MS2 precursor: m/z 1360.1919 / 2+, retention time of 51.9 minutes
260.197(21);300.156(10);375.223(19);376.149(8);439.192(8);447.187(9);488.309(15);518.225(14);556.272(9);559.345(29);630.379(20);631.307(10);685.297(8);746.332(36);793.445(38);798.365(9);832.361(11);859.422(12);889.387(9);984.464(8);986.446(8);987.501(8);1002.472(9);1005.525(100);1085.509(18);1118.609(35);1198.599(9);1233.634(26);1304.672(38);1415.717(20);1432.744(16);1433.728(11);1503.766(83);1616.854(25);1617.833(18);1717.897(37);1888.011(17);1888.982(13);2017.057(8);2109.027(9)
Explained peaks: {"260.197": "y2", "375.223": "y3", "488.309": "y4", "559.345": "y5", "630.379": "y6", "793.445": "y7", "1005.525": "y9", "1118.609": "y10", "1233.634": "y11", "1304.672": "y12", "1432.744": "y13", "1503.766": "y14", "1616.854": "y15", "1717.897": "y16", "1888.011": "y18", "2017.057": "y19", "832.361": "b9", "889.387": "b10", "1002.472": "b11", "556.272": "b7-H2O", "984.464": "b11-H2O", "1085.509": "b12-H2O", "1198.599": "b13-H2O", "300.156": "internal-EGL", "376.149": "internal-PDY", "447.187": "internal-PDYA", "518.225": "internal-PDYAA", "631.307": "internal-PDYAAL"}
Top candidate: VSTAGSAEEGLTIAQADLPDYAALDLK
Confidence: very high, 99%
Other candidates: n/a
Modified residues: none | Chemical formula: C118H191N29O44 | Theoretical neutral mass: 2718.3600 Da | Error: +3.4 ppm | Bond coverage: 17 of 26 | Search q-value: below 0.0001 | Measured neutral mass: 2718.369 Da | Residues whose order the peaks leave open: V1-E8, P19-D20, L26-K27

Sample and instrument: Proteins were proteolysed with trypsin. Measured on Q Exactive.